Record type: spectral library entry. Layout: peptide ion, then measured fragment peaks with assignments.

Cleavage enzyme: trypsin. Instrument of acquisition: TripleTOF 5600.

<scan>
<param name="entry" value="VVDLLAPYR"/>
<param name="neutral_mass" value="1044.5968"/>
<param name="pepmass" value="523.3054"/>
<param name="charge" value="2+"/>
<mz>136.076 158.093 169.098 171.149 175.118 199.143 201.122 206.092 215.104 227.175 229.119 233.129 261.123 278.150 309.192 311.197 314.172 321.156 328.188 338.181 342.203 375.202 399.259 413.257 418.208 427.255 435.235 441.270 489.244 505.214 506.272 512.331 540.338 611.379 619.357 732.440 786.457 829.468 830.442 847.466 946.537</mz>
<intensity>3 3 2 24 6 11 6 2 3 2 8 8 4 3 13 2 26 7 5 2 6 3 5 3 20 7 20 6 8 2 48 4 5 3 42 29 1 2 2 100 10</intensity>
<label>"Imm-Y" "y1-NH3" "internal-AP" "a2" "y1" "b2" "internal-DL-CO" "" "internal-VD" "internal-LL" "internal-DL" "internal-PY-CO" "internal-PY" "" "" "" "b3" "y2-NH3" "internal-VDL" "y2" "internal-DLL" "" "a4" "" "y3-NH3" "b4" "y3" "internal-VDLL" "y4-NH3" "" "y4" "" "b5" "b6" "y5" "y6" "" "" "y7-NH3" "y7" "y8"</label>
</scan>
ID confidence: very high